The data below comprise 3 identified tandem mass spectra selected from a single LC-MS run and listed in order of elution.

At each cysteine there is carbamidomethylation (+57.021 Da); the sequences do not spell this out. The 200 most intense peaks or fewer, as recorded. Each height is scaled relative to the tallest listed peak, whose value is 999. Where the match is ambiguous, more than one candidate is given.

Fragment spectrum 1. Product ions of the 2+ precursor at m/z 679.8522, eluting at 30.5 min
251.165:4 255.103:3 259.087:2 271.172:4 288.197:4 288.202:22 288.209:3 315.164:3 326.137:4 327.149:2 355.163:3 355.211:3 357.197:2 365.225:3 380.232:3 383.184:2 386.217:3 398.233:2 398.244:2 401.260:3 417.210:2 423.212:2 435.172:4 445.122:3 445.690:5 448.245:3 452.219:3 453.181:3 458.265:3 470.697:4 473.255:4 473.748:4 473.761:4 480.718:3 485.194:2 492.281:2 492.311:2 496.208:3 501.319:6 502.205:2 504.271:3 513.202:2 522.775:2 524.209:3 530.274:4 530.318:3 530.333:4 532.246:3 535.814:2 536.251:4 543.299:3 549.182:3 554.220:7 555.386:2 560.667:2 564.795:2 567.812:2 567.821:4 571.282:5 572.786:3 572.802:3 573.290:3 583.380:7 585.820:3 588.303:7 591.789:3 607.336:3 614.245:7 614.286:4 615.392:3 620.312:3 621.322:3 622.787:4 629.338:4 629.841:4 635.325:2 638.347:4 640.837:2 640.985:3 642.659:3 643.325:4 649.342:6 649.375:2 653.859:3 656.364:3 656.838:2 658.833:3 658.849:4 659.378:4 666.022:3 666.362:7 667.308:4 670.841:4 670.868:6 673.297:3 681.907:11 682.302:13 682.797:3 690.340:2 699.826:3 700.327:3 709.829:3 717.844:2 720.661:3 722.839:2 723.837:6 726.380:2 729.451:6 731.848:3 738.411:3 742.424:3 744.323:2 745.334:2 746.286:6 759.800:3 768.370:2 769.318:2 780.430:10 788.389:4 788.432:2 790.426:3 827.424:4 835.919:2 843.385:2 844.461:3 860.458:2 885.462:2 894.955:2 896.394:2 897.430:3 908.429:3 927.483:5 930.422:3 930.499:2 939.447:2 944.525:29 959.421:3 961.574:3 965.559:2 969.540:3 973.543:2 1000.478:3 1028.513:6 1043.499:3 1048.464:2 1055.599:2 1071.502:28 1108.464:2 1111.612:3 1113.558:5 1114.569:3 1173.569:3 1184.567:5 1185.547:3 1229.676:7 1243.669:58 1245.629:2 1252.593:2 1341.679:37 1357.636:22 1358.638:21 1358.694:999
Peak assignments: 271.172 -> y2-17, 288.202 -> y2, 530.274 -> y8^2, 530.333 -> y4, 536.251 -> b9^2, 571.282 -> b5, 659.378 -> y5, 670.841 -> parent-18^2, 682.302 -> b6-18, 700.327 -> b6, 927.483 -> y7-17, 944.525 -> y7, 1043.499 -> a9, 1071.502 -> b9, 1113.558 -> y9-17, 1114.569 -> y9-17 iso1, 1184.567 -> b10, 1243.669 -> y10, 1358.694 -> parent
Match: DLADREEIEIR [high, 90%]
Elemental formula: C56H95N17O22 | Cleavages seen: 8 of 10

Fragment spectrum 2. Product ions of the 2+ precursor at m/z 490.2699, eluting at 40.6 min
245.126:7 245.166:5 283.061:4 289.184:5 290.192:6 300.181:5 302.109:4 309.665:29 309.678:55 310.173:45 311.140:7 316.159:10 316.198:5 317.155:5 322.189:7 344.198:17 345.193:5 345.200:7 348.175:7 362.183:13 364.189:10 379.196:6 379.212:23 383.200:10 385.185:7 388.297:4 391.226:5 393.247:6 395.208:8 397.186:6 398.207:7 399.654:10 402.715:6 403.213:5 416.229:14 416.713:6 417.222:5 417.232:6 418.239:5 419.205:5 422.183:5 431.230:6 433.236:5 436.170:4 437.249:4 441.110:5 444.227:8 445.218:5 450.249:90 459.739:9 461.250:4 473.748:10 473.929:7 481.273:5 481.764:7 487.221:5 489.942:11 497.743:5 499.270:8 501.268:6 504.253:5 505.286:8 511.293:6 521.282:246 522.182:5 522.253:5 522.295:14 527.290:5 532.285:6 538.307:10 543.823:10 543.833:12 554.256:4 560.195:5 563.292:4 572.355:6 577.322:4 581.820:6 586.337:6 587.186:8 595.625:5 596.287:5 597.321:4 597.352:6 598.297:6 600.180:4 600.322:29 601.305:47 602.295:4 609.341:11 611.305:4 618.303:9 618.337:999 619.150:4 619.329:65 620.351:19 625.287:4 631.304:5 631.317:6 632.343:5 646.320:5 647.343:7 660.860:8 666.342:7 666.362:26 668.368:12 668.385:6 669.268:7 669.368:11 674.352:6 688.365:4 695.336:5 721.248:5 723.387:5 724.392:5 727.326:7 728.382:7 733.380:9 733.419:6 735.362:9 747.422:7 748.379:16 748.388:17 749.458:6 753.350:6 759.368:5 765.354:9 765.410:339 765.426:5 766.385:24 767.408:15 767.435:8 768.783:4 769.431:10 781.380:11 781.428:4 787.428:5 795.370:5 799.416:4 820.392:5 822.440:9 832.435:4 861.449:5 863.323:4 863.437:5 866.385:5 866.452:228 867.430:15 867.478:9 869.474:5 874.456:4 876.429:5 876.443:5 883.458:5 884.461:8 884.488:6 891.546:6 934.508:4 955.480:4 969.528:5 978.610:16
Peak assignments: 309.665 -> y6^2, 322.189 -> y2, 344.198 -> b3-18, 345.200 -> b3-18 iso1, 362.183 -> y3-17, 379.212 -> y3, 383.200 -> y7^2, 444.227 -> internal-PAAGF, 450.249 -> y4, 481.273 -> parent-18^2, 481.764 -> parent-17^2, 504.253 -> y5-17, 521.282 -> y5, 601.305 -> y6-17, 618.337 -> y6, 748.379 -> y7-17, 765.410 -> y7, 787.428 -> b8-18, 866.452 -> y8
Match: LTFPAAGFR [very high, 99%]
Elemental formula: C47H70N12O11 | Cleavages seen: 7 of 8

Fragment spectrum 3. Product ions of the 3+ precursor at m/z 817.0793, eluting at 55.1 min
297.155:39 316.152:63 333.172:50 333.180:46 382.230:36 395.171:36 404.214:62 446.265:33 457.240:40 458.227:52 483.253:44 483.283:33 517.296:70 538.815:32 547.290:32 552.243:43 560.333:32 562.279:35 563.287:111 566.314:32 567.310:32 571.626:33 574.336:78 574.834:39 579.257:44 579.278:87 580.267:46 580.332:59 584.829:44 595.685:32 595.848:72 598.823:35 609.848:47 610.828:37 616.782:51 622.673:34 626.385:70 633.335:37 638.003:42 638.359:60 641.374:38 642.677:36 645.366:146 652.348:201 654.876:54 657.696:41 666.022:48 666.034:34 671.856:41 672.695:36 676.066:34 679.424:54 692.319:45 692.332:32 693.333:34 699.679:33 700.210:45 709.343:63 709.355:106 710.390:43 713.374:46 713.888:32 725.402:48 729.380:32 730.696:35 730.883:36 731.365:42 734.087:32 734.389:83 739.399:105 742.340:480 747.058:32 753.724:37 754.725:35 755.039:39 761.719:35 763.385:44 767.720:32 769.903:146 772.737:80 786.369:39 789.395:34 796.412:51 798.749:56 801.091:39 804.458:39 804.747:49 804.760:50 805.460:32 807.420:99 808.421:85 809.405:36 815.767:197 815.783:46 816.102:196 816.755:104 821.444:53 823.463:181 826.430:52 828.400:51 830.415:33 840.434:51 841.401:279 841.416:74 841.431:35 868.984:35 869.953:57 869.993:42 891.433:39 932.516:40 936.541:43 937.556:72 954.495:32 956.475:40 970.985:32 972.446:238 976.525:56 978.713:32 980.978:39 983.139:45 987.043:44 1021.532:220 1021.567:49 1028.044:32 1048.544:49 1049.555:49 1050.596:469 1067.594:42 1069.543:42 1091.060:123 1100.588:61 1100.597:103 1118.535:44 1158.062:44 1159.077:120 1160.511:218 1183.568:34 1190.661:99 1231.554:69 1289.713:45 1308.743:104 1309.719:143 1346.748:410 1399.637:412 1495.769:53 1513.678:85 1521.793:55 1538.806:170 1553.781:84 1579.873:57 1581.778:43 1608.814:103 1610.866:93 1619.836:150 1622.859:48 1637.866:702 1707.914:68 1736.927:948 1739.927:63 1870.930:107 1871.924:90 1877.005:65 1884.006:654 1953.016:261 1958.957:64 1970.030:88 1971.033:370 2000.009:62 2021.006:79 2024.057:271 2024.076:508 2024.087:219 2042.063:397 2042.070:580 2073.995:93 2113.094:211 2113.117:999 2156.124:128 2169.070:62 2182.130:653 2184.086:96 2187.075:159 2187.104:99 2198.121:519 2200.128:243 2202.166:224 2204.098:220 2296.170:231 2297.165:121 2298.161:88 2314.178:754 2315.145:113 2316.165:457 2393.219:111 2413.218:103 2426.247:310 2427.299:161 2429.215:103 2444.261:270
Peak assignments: 483.253 -> b5, 552.243 -> y9^2, 579.278 -> y5, 710.390 -> b7, 731.365 -> y20^3, 742.340 -> y6, 823.463 -> b8, 841.401 -> y7, 936.541 -> b9, 972.446 -> y8, 1050.596 -> b10, 1160.511 -> y10, 1231.554 -> y11, 1289.713 -> b13, 1346.748 -> b14, 1399.637 -> y13, 1513.678 -> y14, 1608.814 -> b16, 1707.914 -> b17, 1870.930 -> b18, 1871.924 -> b18 iso1
Match: VASPQLNIINPAAGMMVYDTTSR [high, 90%]
Elemental formula: C105H173N29O34S2 | Cleavages seen: 13 of 22

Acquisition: Source organism: Chryseobacterium nematophagum. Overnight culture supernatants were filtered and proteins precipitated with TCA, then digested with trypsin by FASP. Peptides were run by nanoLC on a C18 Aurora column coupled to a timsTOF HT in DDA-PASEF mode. Peptides were generated by digestion with trypsin. Acquired on timsTOF HT.